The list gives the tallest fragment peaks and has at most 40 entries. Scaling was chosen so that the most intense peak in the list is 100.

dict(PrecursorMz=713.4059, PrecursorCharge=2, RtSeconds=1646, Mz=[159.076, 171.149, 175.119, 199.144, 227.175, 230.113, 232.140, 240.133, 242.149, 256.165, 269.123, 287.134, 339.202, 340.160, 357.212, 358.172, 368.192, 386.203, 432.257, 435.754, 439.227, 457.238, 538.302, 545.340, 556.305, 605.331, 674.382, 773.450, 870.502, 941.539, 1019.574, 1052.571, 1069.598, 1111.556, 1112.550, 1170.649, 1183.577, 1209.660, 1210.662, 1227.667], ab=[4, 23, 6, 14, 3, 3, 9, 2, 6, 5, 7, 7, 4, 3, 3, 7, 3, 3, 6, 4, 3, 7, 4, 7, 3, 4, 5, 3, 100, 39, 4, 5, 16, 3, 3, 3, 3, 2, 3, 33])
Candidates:
- VVGTQAPVELGSLR, 99%
Modified residues: none
Elemental formula: C62H108N18O20
Neutral mass: 1424.797 Da
Interpreted peaks: [(870.502, "y(8)"), (941.539, "y(9)"), (1227.667, "y(12)"), (171.149, "a(2)"), (1069.598, "y(10)"), (199.144, "b(2)"), (358.172, "internal-GTQA"), (545.340, "y(5)"), (287.134, "internal-GTQ"), (269.123, "internal-GTQ-H2O"), (432.257, "y(4)"), (175.119, "y(1)"), (1052.571, "y(10)-NH3"), (674.382, "y(6)"), (256.165, "b(3)"), (435.754, "y(8)++"), (538.302, "b(6)-H2O"), (159.076, "internal-GT"), (605.331, "y(12)-H2O++"), (339.202, "b(4)-H2O"), (1170.649, "y(11)"), (773.450, "y(7)"), (556.305, "b(6)"), (230.113, "internal-TQ"), (386.203, "internal-VGTQ"), (1210.662, "y(12)-H2O isotope"), (357.212, "b(4)"), (1209.660, "y(12)-H2O")]

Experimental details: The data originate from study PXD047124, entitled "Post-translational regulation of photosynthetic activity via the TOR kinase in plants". The sample under study is from Nicotiana benthamiana. Cleavage enzyme: trypsin. Mass spectrometer Q Exactive, fragmentation HCD.